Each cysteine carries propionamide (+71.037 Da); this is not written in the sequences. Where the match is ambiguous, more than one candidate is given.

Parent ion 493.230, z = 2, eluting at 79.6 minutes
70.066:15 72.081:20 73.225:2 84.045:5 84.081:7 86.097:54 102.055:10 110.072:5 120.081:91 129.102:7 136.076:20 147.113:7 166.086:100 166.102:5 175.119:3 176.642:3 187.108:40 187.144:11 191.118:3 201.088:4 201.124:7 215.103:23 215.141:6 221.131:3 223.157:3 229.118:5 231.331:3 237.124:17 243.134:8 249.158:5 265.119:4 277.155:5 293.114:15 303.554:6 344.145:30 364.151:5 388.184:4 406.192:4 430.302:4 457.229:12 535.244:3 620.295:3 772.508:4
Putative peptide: DVELYEAF, probability 99%
Molecular formula: C46H64N8O16
Calculated monoisotopic mass: 984.4440 Da
Cleavages seen: 6 of 7
Source protein: Dihydropyrimidinase (DPYS, E1BFN6)
Position in protein: 209-216
Protein's organism: Bos taurus
Observed mass: 984.445 Da
Specificity: one end was not made by the enzyme
Order taken from the database: D1-V2
Peak assignments:
70.066 15 n/a
72.081 20 immonium V
73.225 2 n/a
84.045 5 immonium E-H2O
84.081 7 n/a
86.097 54 immonium L/I
102.055 10 immonium E
110.072 5 n/a
120.081 91 immonium F
129.102 7 n/a
136.076 20 immonium Y
147.113 7 n/a
166.086 100 y1
166.102 5 n/a
175.119 3 n/a
176.642 3 n/a
187.108 40 a2
187.144 11 n/a
191.118 3 n/a
201.088 4 int EA
201.124 7 int VE-CO
215.103 23 b2
215.141 6 int EL-CO
221.131 3 n/a
223.157 3 n/a
229.118 5 int VE
231.331 3 n/a
237.124 17 y2
243.134 8 int EL
249.158 5 int LY-CO
265.119 4 int YE-CO
277.155 5 int LY
293.114 15 int YE
303.554 6 n/a
344.145 30 b3
364.151 5 int YEA
388.184 4 n/a
406.192 4 n/a
430.302 4 n/a
457.229 12 b4
535.244 3 int ELYE
620.295 3 b5
772.508 4 n/a

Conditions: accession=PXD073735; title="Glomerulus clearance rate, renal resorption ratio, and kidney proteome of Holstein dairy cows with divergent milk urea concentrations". The analysed material came from Bos taurus. Recorded for this sample: strain: German Holstein; material: kidney cortex and medulla; medium: total mixed ration, 15% crude protein. Proteins were digested with trypsin. The instrument was Q Exactive HF.